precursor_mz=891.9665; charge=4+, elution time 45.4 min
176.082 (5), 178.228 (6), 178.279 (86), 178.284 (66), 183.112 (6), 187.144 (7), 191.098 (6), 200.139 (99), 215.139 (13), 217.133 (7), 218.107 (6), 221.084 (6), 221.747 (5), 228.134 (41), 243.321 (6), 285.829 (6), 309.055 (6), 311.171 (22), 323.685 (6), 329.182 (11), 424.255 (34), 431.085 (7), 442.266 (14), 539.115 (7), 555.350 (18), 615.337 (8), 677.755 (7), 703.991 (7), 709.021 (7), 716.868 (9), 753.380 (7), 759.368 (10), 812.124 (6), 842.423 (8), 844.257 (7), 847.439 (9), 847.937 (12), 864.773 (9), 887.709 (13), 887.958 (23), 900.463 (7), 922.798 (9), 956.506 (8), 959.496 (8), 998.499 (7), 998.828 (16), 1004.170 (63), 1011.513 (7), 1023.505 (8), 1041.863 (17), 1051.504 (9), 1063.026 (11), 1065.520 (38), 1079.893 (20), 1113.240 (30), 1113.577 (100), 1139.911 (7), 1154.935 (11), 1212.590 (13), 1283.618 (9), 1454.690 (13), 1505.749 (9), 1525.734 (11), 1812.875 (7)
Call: NITILPFSAENIKPGMTVIAGNAFPDTHPEIEK (good, 90%)
Modified residues: none
Molecular formula: C161H254N40O49S
Intensity explained: 57%
Cleavages seen: 11 of 32
Source protein: UDP-N-acetylmuramate--L-alanine ligase (murC, P40778)
Location: 47-79
Species: Bacillus subtilis
Measured neutral mass: 3563.837 Da
Order taken from the database: N1-I2, P6-F7, S8-I19, G21-N22, P25-H28, P29-K33
Peak identities: 187.144: internal-IT-CO | 200.139: a2 | 215.139: internal-IT | 228.134: b2 | 311.171: b3-H2O | 329.182: b3 | 424.255: b4-H2O | 442.266: b4 | 555.350: b5 | 615.337: y5 | 887.709: precursor-NH3(4+) | 887.958: precursor-NH3(4+) M+1 | 922.798: y26(3+) | 1004.170: y28(3+) | 1041.863: y29(3+) | 1065.520: y9 | 1113.240: y31(3+) | 1113.577: y31(3+) M+1 | 1212.590: y10 | 1283.618: y11 | 1454.690: y13 | 1505.749: y28(2+) | 1525.734: y14

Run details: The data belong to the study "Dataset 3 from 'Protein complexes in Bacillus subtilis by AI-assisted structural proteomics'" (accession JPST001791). The origin of the sample is Bacillus subtilis subsp. subtilis str. 168. Sample details: strain: 168; material: cells, soluble proteome; treatment: in-cell crosslinking with DSSO; extract: crosslinked peptides enriched by cation exchange and size exclusion chromatography. Proteins were cut into peptides with trypsin. Spectra were acquired on Orbitrap Fusion Lumos.